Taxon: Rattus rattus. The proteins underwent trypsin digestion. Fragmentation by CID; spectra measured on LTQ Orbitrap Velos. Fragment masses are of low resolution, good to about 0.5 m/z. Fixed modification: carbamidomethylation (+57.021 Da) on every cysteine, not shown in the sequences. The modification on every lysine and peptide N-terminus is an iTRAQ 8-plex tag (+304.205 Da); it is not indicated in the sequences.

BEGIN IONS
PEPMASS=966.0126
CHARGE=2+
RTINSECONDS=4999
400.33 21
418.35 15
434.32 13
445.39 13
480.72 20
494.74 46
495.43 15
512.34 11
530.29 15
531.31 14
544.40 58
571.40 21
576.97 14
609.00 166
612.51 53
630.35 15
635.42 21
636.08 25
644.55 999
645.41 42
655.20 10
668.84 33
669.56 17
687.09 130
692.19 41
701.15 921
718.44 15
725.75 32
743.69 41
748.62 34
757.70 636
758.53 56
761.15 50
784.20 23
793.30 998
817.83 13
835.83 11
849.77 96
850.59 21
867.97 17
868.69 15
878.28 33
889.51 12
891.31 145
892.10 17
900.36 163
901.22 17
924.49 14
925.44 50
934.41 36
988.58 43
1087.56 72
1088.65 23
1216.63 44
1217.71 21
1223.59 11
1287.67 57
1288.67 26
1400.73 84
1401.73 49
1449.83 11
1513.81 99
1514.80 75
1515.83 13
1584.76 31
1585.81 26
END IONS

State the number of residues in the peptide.
It contains 15 residues.

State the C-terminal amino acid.
Asparagine, N.

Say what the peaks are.
434.32 (b1 +E); 571.40 (b2 +H); 988.58 (b6); 1087.56 (b7 +V); 1216.63 (b8 +E); 609.00 (b8(2+)); 1287.67 (b9 +A); 1400.73 (b10 +L); 701.15 (b10(2+)); 1513.81 (b11 +I); 757.70 (b11(2+)); 1584.76 (b12 +A); 793.30 (b12(2+)); 849.77 (b13(2+) +L); 900.36 (b14(2+) +T); 400.33 (y4-H2O); 644.55 (y6 or b9(2+)); 1088.65 (b7 iso1); 1217.71 (b8 iso1); 1288.67 (b9 iso1); 1401.73 (b10 iso1); 1514.80 (b11 iso1); 1585.81 (b12 iso1)

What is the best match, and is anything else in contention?
1. EHM[Oxidation]GNVVEALIALTN (near certain, 99%)

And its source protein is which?
Huntingtin interacting protein K (Hypk, A0ABK0LRE4, Rattus norvegicus), residues 115 to 129.

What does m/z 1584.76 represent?
For m/z 1584.76, the assignment is b12: the first 12 residues (EHMGNVVEALIA), charge 1+.

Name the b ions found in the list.
b1, b2, b6, b7, b8, b9, b10, b11, b12, b13 and b14.

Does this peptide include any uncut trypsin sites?
No, none.